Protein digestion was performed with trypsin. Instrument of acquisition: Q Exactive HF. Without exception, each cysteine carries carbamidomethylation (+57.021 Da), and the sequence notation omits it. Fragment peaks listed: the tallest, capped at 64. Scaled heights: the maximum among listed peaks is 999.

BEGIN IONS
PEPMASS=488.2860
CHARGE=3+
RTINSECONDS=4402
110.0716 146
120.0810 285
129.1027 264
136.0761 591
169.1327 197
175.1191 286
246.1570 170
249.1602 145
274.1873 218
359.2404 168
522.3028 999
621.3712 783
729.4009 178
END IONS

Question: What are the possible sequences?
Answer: MKVLEQIVYLAR
Match probability: 99%

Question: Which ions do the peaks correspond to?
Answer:
  136.08 imm Y
  175.12 y1
  246.16 y2
  359.24 y3
  522.30 y4
  621.37 y5
  729.40 b6

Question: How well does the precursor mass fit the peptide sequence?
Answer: The calculated m/z is 488.2865, so the error is -1.1 ppm.